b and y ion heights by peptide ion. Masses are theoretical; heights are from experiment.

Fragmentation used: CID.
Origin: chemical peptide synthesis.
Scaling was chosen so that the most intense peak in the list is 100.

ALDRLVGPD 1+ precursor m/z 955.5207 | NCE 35
300.155	2	b3
456.257	25	b4
500.271	2	y5
569.341	12	b5
656.373	100	y6
668.409	36	b6
725.430	16	b7
771.400	8	y7
822.483	29	b8
884.484	5	y8

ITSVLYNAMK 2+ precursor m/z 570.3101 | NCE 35
215.139	24	b2
278.153	3	y2
302.171	2	b3
349.190	3	y3
370.194	3	y6^2
401.239	14	b4
419.728	3	y7^2
463.233	22	y4
513.768	16	y9^2
514.324	43	b5
626.297	59	y5
677.387	10	b6
739.381	50	y6
791.430	3	b7
838.449	16	y7
862.467	5	b8
925.481	100	y8
993.507	12	b9
1026.529	9	y9

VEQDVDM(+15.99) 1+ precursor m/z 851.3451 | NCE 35
281.080	5	y2
357.177	8	b3
380.149	10	y3
472.204	20	b4
495.176	17	y4
571.272	100	b5
623.234	46	y5
686.299	78	b6
752.277	3	y6

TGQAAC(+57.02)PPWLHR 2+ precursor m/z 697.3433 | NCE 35
287.135	5	b3
312.178	5	y2
358.172	5	b4
403.227	2	y6^2
425.262	6	y3
429.209	7	b5
483.242	1	y7^2
554.279	9	y9^2
589.240	22	b6
610.287	4	b11^2
611.341	4	y4
618.309	3	y10^2
646.819	4	y11^2
708.394	4	y5
805.447	100	y6
965.477	42	y7
969.425	5	b9
1036.515	15	y8
1082.509	6	b10
1107.552	10	y9
1219.568	6	b11

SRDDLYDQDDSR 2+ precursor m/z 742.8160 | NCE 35
244.140	4	b2
262.151	49	y2
359.167	10	b3
377.178	24	y3
474.194	36	b4
492.205	2	y4
497.217	1	b8^2
587.278	6	b5
612.244	1	b10^2
620.263	68	y5
621.249	14	y10^2
699.300	3	y11^2
735.290	7	y6
750.342	4	b6
865.369	98	b7
898.354	10	y7
993.427	5	b8
1011.438	41	y8
1108.454	38	b9
1126.465	12	y9
1223.481	100	b10
1241.492	9	y10
1310.513	3	b11

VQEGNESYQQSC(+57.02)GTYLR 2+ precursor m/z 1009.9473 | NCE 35
288.203	2	y2
357.177	4	b3
414.198	2	b4
451.266	20	y3
492.732	1	y8^2
528.241	6	b5
552.314	11	y4
556.761	1	y9^2
609.336	48	y5
638.293	2	y10^2
657.284	16	b6
681.809	2	y11^2
744.316	7	b7
746.330	2	y12^2
769.366	48	y6
803.352	2	y13^2
831.862	9	y14^2
856.398	98	y7
896.384	76	y15^2
907.379	19	b8
960.413	12	y16^2
984.457	96	y8
1035.438	15	b9
1112.515	100	y9
1163.496	27	b10
1250.528	12	b11
1275.579	49	y10
1362.611	77	y11
1410.559	20	b12
1467.580	4	b13
1491.653	24	y12
1568.628	9	b14
1605.696	7	y13
1662.718	25	y14
1731.692	7	b15
1791.760	15	y15
1844.776	11	b16

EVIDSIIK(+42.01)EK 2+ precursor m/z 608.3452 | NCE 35
229.118	22	b2
276.155	15	y2
342.202	5	b3
437.748	1	y7^2
446.261	89	y3
457.229	8	b4
494.290	36	y8^2
535.292	2	b9^2
543.824	4	y9^2
544.261	9	b5
559.345	100	y4
657.345	12	b6
672.429	28	y5
759.461	47	y6
770.429	14	b7
874.488	82	y7
940.535	8	b8
987.572	56	y8
1069.578	9	b9
1086.641	2	y9

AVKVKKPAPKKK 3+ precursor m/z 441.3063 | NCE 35
147.113	6	y1
171.113	7	b2
250.681	4	y4^2
275.208	1	y2
299.208	6	b3
327.737	22	b6^2
334.726	22	y6^2
376.263	7	b7^2
398.276	44	b4
398.774	16	y7^2
403.303	6	y3
411.782	35	b8^2
460.308	7	b9^2
462.821	12	y8^2
500.355	29	y4
512.355	47	y9^2
524.355	53	b10^2
526.371	12	b5
571.393	4	y5
576.403	87	y10^2
588.403	100	b11^2
625.937	3	y11^2
654.466	18	b6
668.445	26	y6
796.540	4	y7
822.556	1	b8

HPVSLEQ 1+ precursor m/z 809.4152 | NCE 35
235.119	13	b2
276.119	8	y2
334.187	8	b3
389.203	7	y3
421.219	4	b4
476.235	8	y4
534.303	22	b5
575.304	88	y5
663.346	65	b6
672.356	100	y6

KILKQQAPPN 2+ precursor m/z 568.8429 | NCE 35
230.114	20	y2
242.186	8	b2
327.166	87	y3
355.270	5	b3
370.245	3	b6^2
391.711	1	y7^2
398.203	11	y4
448.253	6	y8^2
454.290	16	b8^2
483.365	32	b4
502.816	24	b9^2
504.795	27	y9^2
526.262	13	y5
611.424	4	b5
654.321	9	y6
739.482	15	b6
782.416	11	y7
810.520	100	b7
895.500	21	y8
907.572	12	b8
1004.625	2	b9
1008.584	9	y9

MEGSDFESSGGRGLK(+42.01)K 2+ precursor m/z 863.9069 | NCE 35
261.090	4	b2
317.218	11	y2
318.112	2	b3
405.144	1	b4
422.754	1	y8^2
430.302	2	y3
466.270	6	y9^2
487.324	6	y4
520.171	13	b5
530.791	2	y10^2
604.325	41	y11^2
620.749	2	b12^2
643.425	5	y5
649.259	3	b13^2
661.839	11	y12^2
667.239	5	b6
700.446	12	y6
705.801	6	b14^2
733.865	100	y14^2
757.468	24	y7
790.854	12	b15^2
796.282	7	b7
798.387	15	y15^2
844.500	26	y8
883.314	2	b8
931.532	68	y9
970.346	1	b9
1027.367	1	b10
1060.575	32	y10
1084.389	2	b11
1207.643	43	y11
1240.490	11	b12
1297.511	4	b13
1322.670	8	y12
1409.702	1	y13
1410.595	24	b14
1466.723	4	y14
1580.701	12	b15
1595.766	2	y15

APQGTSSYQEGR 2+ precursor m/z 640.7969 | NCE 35
232.140	10	y2
297.156	3	b3
354.177	4	b4
361.183	11	y3
413.688	1	y7^2
455.225	9	b5
489.242	16	y4
542.257	3	b6
556.752	17	y10^2
605.278	100	y11^2
629.289	3	b7
652.305	18	y5
739.337	25	y6
792.352	2	b8
826.369	40	y7
920.411	3	b9
927.417	18	y8
984.438	57	y9
1049.453	9	b10
1112.497	21	y10

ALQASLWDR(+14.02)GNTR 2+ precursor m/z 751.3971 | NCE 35
276.167	4	y2
313.187	11	b3
366.691	6	y6^2
384.224	8	b4
390.210	4	y3
447.231	20	y4
459.731	5	y7^2
471.256	6	b5
516.273	6	y8^2
528.285	2	b9^2
556.796	3	b10^2
559.789	4	y9^2
584.340	11	b6
595.307	7	y10^2
613.817	5	b11^2
617.348	100	y5
659.337	10	y11^2
664.341	5	b12^2
715.879	8	y12^2
732.375	9	y6
770.420	11	b7
885.446	17	b8
918.454	4	y7
1055.563	10	b9
1112.585	5	b10
1189.607	1	y10
1226.628	7	b11
1327.675	9	b12